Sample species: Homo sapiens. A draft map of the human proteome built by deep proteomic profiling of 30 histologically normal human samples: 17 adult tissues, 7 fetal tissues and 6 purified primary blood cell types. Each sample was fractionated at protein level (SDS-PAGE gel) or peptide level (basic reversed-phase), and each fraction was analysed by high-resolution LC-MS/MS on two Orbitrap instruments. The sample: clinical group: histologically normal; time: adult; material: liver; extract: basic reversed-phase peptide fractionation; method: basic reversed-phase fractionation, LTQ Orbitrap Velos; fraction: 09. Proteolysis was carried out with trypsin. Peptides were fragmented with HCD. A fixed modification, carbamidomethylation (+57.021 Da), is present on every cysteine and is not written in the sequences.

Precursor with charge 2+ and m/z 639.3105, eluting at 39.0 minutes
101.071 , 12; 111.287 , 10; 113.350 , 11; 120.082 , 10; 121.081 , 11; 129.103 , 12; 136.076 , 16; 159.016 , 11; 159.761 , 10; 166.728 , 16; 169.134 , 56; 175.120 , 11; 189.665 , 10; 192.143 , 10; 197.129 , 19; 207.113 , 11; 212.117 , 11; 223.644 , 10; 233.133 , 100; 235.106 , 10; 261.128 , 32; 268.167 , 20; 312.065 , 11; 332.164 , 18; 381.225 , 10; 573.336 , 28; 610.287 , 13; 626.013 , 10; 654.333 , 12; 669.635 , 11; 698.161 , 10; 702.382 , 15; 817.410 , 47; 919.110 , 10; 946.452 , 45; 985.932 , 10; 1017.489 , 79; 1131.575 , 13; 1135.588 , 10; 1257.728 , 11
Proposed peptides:
1) IFAQDEN(deam)GINR | 40%
2) IFAQDENGIN(deam)R | 10%
3) IFAQ(deam)DENGINR | 5%
Positional isomers that this scan does not fully resolve.
Marked peaks under the best match:
  101.071 immonium Q
  175.120 y_1+
  120.082 immonium F